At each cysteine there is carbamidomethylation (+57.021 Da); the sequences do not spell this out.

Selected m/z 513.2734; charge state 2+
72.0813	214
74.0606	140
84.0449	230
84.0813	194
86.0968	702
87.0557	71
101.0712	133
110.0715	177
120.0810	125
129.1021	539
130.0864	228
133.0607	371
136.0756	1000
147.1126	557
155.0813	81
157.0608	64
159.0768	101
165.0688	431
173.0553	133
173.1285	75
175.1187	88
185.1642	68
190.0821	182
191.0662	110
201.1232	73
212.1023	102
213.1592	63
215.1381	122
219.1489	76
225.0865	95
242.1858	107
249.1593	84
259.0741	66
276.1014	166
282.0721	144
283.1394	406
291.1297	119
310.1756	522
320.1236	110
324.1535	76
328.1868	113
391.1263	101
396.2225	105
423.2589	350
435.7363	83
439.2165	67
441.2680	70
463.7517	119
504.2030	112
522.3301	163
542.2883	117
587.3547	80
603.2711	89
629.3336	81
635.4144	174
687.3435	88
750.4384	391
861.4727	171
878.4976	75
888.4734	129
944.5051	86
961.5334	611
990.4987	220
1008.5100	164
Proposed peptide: M(ox)QDIVLYK, probability 0.90
Mods: oxidation on M1 | Calculated monoisotopic mass: 1024.5263 Da | Error: +5.8 ppm | Share of listed intensity explained: 54% | Bonds covered: 7 of 7 | Measured neutral mass: 1024.532 Da | Residues the ladder does not order: none
Annotation: 72.0813 = immonium V; 84.0449 = immonium Q-NH3; 84.0813 = immonium K-NH3; 86.0968 = immonium L/I; 101.0712 = immonium Q; 129.1021 = y(1)-H2O; 130.0864 = y(1)-NH3; 136.0756 = immonium Y; 147.1126 = y(1); 185.1642 = int(IV-CO); 212.1023 = b(2)-CH4SO; 213.1592 = int(IV); 259.0741 = b(2)-NH3; 276.1014 = b(2); 310.1756 = y(2); 328.1868 = int(DIV); 391.1263 = b(3); 423.2589 = y(3); 441.2680 = int(DIVL); 522.3301 = y(4); 603.2711 = b(5); 635.4144 = y(5); 750.4384 = y(6); 861.4727 = y(7)-NH3; 878.4976 = y(7)

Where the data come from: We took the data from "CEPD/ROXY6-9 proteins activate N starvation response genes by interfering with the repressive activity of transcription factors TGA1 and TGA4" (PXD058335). Species of origin: Arabidopsis thaliana. Recorded for this sample: strain: Col-0; material: root; treatment: biotin 150 µM, 1 h; extract: streptavidin pull-down of biotinylated proteins. Proteins were proteolysed with trypsin. Spectra were acquired on Q Exactive HF. Fragment m/z values are singly charged equivalents where a charge could be assigned, and as recorded otherwise.